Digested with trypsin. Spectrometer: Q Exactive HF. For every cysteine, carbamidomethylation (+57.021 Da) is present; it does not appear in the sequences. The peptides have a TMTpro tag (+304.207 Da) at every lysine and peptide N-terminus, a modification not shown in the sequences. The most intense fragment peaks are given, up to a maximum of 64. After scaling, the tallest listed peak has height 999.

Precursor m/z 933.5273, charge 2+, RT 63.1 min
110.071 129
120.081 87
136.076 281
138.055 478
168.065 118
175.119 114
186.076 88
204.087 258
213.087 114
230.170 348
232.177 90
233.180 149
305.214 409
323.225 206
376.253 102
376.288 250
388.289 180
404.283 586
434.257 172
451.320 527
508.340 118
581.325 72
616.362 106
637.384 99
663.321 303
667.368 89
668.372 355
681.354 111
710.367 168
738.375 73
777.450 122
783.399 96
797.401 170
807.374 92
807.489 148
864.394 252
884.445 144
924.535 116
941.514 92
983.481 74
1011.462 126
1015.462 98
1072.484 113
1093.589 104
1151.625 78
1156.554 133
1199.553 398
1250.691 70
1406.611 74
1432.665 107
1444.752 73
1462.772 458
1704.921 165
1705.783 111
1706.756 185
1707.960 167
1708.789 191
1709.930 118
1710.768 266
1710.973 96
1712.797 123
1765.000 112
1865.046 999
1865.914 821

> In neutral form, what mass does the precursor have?
Taking the proton mass 1.00728 off the m/z and then multiplying by 2 gives 1865.040 Da.

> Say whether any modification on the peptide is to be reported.
Modifications to report: none.

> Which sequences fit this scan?
VPDVNTEGLEGK [99%]

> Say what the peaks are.
cleaved tag at 305.214, a1 at 376.288, b1 at 404.283, y1 at 451.320, y2 at 508.340, b3 at 616.362, y3 at 637.384, y5 at 807.489, y8 at 1151.625, y9 at 1250.691, y11-H2O at 1444.752, y11 at 1462.772

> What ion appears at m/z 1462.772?
The ion y11 gives the peak at m/z 1462.772; it corresponds to the last 11 residues (PDVNTEGLEGK), charge 1+.

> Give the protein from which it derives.
AHNAK nucleoprotein (Ahnak, A0ABK0LFP9), residues 947 to 958.

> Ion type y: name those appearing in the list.
y1, y2, y3, y5, y8, y9 and y11.

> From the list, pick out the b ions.
b1 and b3.